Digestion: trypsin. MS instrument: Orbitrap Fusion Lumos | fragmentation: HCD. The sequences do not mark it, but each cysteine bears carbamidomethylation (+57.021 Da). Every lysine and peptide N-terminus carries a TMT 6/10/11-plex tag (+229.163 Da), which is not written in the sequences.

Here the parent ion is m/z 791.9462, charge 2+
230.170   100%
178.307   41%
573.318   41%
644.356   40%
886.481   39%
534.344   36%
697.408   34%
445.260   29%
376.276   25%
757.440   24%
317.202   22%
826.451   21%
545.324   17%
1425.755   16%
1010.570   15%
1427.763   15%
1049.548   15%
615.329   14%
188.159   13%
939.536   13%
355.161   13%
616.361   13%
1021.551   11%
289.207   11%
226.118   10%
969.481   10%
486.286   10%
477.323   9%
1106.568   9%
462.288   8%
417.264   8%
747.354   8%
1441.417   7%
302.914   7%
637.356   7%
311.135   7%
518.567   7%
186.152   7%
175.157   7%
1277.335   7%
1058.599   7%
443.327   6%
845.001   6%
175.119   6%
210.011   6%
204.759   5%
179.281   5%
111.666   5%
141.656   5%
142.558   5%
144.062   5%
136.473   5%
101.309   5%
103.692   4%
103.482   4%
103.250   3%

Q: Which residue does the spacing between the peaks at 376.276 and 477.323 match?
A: A residue mass of 101.048, that of threonine (T), matches the observed gap of 101.047.

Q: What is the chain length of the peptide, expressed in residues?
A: It contains 10 residues.

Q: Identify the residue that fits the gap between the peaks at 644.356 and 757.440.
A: That is a gap of 113.084, so it matches leucine or isoleucine (L/I) (residue mass 113.084).

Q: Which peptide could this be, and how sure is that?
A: SQQALEYGTK (near certain, 99%)

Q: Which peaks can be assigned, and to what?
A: whole tag 230.170, a1 289.207, b1 317.202, y1 376.276, a2 417.264, b2 445.260, y2 477.323, y3 534.344, a3 545.324, b3 573.318, a4 616.361, b4 644.356, y4 697.408, b5 757.440, y5 826.451, b6 886.481, y6 939.536, y7 1010.570, a7 1021.551, b7 1049.548, b8 1106.568

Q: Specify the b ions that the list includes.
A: b1, b2, b3, b4, b5, b6, b7 and b8.

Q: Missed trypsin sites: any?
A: None present.

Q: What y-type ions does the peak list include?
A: y1, y2, y3, y4, y5, y6 and y7.

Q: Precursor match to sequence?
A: The calculated value is m/z 791.9457, and the resulting error is +0.7 ppm.